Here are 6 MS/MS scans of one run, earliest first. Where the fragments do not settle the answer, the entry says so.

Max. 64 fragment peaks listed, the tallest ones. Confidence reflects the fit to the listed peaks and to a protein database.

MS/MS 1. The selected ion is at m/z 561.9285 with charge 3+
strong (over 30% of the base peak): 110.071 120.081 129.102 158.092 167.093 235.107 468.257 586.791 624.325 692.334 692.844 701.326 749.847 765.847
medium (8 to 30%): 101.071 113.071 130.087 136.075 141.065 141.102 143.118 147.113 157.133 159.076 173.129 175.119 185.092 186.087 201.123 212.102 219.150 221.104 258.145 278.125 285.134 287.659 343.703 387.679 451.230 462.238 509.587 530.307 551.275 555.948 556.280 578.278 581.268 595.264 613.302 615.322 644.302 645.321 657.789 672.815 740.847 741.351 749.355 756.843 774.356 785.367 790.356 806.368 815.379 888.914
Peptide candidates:
1. NADGTVRYDSTH[Carbamidomethyl]YK: 20%
2. NADGTVRYD[Carbamidomethyl]STHYK: 15%
Annotated peaks (best match):
- 147.113: y1
- 692.334: y5
- 613.302: y9++
- 749.847: y12++
- 785.367: y13++
- 186.087: b2
- 129.102: y1-H2O
- 130.087: y1-NH3
- 740.847: y12-H2O++
- 158.092: a2
- 110.071: imm(H)
- 136.075: imm(Y)
- 741.351: y12-H2O++ M+1

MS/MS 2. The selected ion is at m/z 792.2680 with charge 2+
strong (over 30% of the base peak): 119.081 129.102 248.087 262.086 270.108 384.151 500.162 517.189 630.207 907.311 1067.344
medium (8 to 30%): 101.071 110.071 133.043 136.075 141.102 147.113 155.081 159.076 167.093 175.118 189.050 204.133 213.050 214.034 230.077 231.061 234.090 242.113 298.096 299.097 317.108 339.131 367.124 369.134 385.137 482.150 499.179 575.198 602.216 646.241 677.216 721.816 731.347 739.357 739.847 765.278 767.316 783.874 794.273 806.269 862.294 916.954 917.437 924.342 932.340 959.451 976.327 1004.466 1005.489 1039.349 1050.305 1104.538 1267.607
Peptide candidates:
1. TC[Carbamidomethyl]AC[Carbamidomethyl]HYNC[Carbamidomethyl]PGDND: 85%
Mods: carbamidomethylation on C2, carbamidomethylation on C4 and carbamidomethylation on C8
Share of listed intensity explained: 51%
Bond coverage: 5 of 12
Specificity: one end was not made by the enzyme
Annotated peaks:
- 248.087: y2
- 517.189: y5
- 677.216: y6
- 262.086: b2
- 630.207: b5
- 907.311: b7
- 1067.344: b8
- 230.077: y2-H2O
- 231.061: y2-NH3
- 499.179: y5-H2O
- 500.162: y5-NH3
- 1050.305: b8-NH3
- 602.216: b10-H2O++
- 234.090: a2
- 1039.349: a8
- 270.108: internal PGD
- 369.134: internal AC[Carbamidomethyl]H
- 384.151: internal PGDN
- 575.198: internal C[Carbamidomethyl]HYN
- 110.071: imm(H)
- 133.043: imm(C(cam))
- 136.075: imm(Y)

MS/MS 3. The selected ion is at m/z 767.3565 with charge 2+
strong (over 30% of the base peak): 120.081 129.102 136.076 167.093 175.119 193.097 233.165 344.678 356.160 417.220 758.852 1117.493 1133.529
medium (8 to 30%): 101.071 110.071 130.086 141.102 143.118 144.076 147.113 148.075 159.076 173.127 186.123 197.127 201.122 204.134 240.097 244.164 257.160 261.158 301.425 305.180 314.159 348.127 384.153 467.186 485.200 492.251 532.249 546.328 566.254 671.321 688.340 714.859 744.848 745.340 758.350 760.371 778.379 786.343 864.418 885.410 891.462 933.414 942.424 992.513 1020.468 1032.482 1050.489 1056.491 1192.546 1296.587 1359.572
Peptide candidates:
1. [Carbamidomethyl]-YYTVFDRDQNR: 75%
Annotated peaks:
- 175.119: y1
- 417.220: y3
- 532.249: y4
- 688.340: y5
- 344.678: y5++
- 384.153: b2
- 485.200: b3
- 1117.493: b8
- 1359.572: b10
- 671.321: y5-NH3
- 786.343: y6-NH3
- 933.414: y7-NH3
- 1032.482: y8-NH3
- 1133.529: y9-NH3
- 1296.587: y10-NH3
- 467.186: b3-H2O
- 566.254: b4-H2O
- 193.097: a1
- 356.160: a2
- 758.350: parent-H2O++
- 758.852: parent-NH3++
- 173.127: internal TV-CO
- 201.122: internal TV
- 101.071: imm(Q)
- 120.081: imm(F)
- 136.076: imm(Y)

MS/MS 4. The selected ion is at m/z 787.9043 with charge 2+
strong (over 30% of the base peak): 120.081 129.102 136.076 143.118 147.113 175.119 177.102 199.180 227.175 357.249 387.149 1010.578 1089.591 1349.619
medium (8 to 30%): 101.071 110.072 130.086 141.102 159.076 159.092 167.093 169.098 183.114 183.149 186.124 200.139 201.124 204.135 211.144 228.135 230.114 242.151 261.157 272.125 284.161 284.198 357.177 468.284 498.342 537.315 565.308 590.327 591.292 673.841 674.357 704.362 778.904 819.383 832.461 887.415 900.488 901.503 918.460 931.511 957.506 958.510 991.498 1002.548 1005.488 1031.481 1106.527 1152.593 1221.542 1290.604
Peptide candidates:
1. [Carbamidomethyl]-VDDVSAVEIVGGTTR: 45%
2. VD[Carbamidomethyl]DVSAVEIVGGTTR: 25%
Annotated peaks (best match):
- 175.119: y1
- 590.327: y6
- 832.461: y8
- 931.511: y9
- 1002.548: y10
- 1089.591: y11
- 272.125: b2
- 387.149: b3
- 129.102: a1
- 778.904: parent-H2O++

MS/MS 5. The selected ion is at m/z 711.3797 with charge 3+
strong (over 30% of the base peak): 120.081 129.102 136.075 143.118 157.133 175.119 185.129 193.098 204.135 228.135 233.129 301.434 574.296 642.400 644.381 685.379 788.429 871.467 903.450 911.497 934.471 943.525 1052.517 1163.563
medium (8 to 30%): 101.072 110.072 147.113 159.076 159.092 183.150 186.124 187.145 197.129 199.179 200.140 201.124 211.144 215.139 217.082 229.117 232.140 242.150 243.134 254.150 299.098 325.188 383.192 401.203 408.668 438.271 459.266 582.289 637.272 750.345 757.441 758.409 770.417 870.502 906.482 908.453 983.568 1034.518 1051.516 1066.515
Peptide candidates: no peptide assigned

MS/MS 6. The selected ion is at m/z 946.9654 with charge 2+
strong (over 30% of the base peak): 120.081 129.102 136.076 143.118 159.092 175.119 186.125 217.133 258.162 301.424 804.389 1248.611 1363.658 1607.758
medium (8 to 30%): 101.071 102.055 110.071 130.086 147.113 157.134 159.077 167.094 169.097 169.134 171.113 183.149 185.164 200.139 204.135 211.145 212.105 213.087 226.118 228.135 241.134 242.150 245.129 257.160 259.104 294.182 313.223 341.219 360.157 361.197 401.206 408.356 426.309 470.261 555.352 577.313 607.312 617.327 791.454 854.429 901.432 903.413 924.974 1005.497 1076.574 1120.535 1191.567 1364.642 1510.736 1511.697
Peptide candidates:
1. WVPFDGDD[Carbamidomethyl]IQLEFVR: 35%
2. WVPFDGDDIQLE[Carbamidomethyl]FVR: 35%
Annotated peaks (best match):
- 175.119: y1
- 791.454: y6
- 1076.574: y8
- 1248.611: y10
- 1363.658: y11
- 1510.736: y12
- 1607.758: y13
- 804.389: y13++
- 257.160: y2-NH3
- 258.162: a2
- 360.157: internal PFD
- 101.071: imm(Q)
- 102.055: imm(E)
- 120.081: imm(F)
- 159.092: imm(W)

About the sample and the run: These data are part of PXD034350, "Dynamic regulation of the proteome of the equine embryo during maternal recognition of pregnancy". The sample was prepared from Equus caballus. Conditions of this sample: material: embryo (conceptus). The protease here was trypsin. The fragmentation method was HCD, and the measurements were made on Q Exactive HF.